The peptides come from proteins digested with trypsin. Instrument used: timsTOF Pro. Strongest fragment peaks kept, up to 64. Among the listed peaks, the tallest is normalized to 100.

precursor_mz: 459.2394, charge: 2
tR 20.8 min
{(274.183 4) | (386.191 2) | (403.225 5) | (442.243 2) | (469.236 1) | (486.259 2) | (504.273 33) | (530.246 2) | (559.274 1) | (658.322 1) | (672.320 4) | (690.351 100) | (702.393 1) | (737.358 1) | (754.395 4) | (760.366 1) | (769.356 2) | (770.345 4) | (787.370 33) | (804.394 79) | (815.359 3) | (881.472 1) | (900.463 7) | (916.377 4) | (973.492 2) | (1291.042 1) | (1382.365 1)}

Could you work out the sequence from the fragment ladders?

The precursor ion at m/z 459.2394 carries charge 2+, so its neutral mass is 916.464 Da.

y-ion series, C-terminus onward, starting at 19.018 (water plus a proton):
y2 274.183: +255.165 = a gap that may be R + V (this step gives no order)
y3 403.225: +129.042 = E
y4 504.273: +101.048 = T
y5 690.351: +186.078 = W
y6 804.394: +114.043 = N
The gap from the last y ion to the whole peptide (MH+) is 113.08, which corresponds to L/I

These singly charged ions give only part of the sequence: LNWTE[255.165 Da]. L = Leu or Ile.

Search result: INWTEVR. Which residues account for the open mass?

VR accounts for the 255.165 gap (calc. 255.170).
The peptide's calculated mass is 916.477 Da.

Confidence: 0.99
Peak annotations:
| m/z | ion |
|---|---|
| 274.18 | y2 |
| 403.23 | y3 |
| 486.26 | y4-H2O |
| 504.27 | y4 |
| 690.35 | y5 |
| 787.37 | y6-NH3 |
| 804.39 | y6 |